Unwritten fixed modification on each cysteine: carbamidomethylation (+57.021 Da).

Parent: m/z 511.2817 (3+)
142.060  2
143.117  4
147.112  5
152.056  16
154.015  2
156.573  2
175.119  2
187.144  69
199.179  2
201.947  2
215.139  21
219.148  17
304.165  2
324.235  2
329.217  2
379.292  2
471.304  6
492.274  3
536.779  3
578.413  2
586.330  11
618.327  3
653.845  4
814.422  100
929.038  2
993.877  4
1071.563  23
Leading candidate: TLFVSGLPMDAKPR (probable, 90%)
PTMs: none
Elemental formula: C69H114N18O19S
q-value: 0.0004
Protein: Mec-8 protein (mec-8, G5ECJ4)
Protein's organism: Caenorhabditis elegans
Precursor neutral mass: 1530.823 Da
Residues whose order the peaks leave open: T1-L2, F3-V4, S5-L7, P8-M9, A11-P13
What each peak is: y7 (814.422), a2 (187.144), y10 (1071.563), b2 (215.139), y5 (586.330), y4 (471.304), y1 (175.119)

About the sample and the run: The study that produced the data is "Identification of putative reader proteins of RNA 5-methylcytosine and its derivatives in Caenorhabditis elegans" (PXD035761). Origin (species): Caenorhabditis elegans. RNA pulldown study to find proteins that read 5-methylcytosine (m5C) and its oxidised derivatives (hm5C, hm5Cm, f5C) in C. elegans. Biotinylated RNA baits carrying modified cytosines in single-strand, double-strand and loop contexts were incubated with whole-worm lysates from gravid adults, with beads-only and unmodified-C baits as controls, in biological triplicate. The sample: material: whole worm lysate, RNA bait pulldown; time: gravid adult; medium: NGM plates with E. coli HB101. Protein digestion was performed with trypsin. The data come from Q Exactive. Where isotope peaks gave a fragment's charge, it was converted to its singly charged m/z.